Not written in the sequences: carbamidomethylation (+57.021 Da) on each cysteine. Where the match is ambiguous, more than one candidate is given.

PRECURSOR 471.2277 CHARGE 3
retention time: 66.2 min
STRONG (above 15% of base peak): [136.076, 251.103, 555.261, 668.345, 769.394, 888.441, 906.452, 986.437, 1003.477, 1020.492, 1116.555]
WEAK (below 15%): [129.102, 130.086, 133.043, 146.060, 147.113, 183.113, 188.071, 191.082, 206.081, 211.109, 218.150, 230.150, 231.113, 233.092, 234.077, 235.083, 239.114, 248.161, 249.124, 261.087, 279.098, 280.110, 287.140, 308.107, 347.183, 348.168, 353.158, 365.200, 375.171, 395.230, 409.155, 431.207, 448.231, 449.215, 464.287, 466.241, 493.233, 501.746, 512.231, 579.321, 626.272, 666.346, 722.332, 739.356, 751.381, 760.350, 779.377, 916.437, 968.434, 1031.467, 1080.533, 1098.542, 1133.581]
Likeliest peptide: DYLNHTICFTK
Probability: 0.99
Mods: only the fixed ones; Calculated mass: 1410.6602 Da; Share of listed intensity explained: 74%; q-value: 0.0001; From protein: Cytosol aminopeptidase (g.25466, A0A1B6F785); Residues: 68-78; Precursor neutral mass: 1410.661 Da; Stretches of unproven order: D1-Y2
Peak annotations: {"y1-H2O": 129.102, "y1-NH3": 130.086, "immonium C(cam)": 133.043, "immonium Y": 136.076, "y1": 147.113, "y2-H2O": 230.150, "internal FT-H2O": 231.113, "internal HT": 239.114, "y2": 248.161, "internal FT": 249.124, "a2": 251.103, "b2-H2O": 261.087, "b2": 279.098, "internal CF-CO": 280.110, "internal CF": 308.107, "internal NHT": 353.158, "internal TIC": 375.171, "y3": 395.230, "internal CFT": 409.155, "internal LNHT": 466.241, "y8-H2O 2+": 501.746, "internal HTIC": 512.231, "y4": 555.261, "y5": 668.345, "y6-H2O": 751.381, "y6": 769.394, "y7-H2O": 888.441, "y7": 906.452, "y8-NH3": 1003.477, "y8": 1020.492, "y9-NH3": 1116.555, "y9": 1133.581}

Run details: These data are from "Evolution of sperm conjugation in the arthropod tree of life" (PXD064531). Sample details: organism: Cuerna striata; material: spermatostyles (pooled from several males); extract: SDS-PAGE gel slice, in-gel tryptic digest; fraction: gel slice 2. The peptides result from digestion with trypsin. Analysis was carried out on Orbitrap Fusion Lumos.